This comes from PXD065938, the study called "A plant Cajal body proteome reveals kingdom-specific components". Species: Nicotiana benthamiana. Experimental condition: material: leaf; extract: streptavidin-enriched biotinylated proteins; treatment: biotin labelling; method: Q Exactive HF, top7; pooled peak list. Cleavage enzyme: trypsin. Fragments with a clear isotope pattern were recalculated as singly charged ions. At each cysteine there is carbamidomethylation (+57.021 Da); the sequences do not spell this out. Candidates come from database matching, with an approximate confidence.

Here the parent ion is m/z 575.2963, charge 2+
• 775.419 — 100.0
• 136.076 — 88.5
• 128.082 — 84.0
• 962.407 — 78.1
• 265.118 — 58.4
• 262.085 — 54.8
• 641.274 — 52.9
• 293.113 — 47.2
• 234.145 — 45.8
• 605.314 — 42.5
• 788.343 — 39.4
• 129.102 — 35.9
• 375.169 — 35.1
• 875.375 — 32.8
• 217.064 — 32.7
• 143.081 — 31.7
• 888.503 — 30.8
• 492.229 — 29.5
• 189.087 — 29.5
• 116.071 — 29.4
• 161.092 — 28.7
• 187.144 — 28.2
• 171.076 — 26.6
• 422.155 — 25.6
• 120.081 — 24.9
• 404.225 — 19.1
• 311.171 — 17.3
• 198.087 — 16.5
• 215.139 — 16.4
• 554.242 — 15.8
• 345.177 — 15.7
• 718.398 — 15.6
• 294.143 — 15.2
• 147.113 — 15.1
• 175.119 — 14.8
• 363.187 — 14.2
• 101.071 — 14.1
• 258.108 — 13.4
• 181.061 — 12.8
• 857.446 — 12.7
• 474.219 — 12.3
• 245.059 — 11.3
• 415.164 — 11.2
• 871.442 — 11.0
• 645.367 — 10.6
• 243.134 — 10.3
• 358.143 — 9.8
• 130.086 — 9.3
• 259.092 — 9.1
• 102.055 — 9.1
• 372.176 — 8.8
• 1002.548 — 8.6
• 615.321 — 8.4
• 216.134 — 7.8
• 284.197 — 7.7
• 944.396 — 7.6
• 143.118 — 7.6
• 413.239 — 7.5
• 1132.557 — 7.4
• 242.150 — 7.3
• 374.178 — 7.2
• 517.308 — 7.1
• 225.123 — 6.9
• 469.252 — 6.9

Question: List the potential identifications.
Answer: M[+15.9949]NLGLIEESK (firm)

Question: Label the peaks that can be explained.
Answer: 102.055 Imm-E, 129.102 y1-H2O+, 130.086 y1-NH3+, 147.113 y1+, 198.087 b2-CH4SO+, 216.134 y2-H2O+, 234.145 y2+, 245.059 b2-NH3+, 262.085 b2+, 284.197 internal LGL, 311.171 b3-CH4SO+, 345.177 y3-H2O+, 358.143 b3-NH3+, 363.187 y3+, 372.176 internal IEE, 375.169 b3+, 413.239 internal GLIE, 415.164 b4-NH3+, 474.219 y4-H2O+, 492.229 y4+, 605.314 y5+, 718.398 y6+, 775.419 y7+, 888.503 y8+, 1002.548 y9+

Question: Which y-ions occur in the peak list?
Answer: y1, y2, y3, y4, y5, y6, y7, y8 and y9.

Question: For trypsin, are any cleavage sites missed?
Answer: Zero missed sites.

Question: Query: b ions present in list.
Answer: b2 and b3.

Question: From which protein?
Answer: Methylenetetrahydrofolate reductase (J7EQ04, Nicotiana sylvestris), residues 299 to 308 (not unique: other genes encoding it, 5).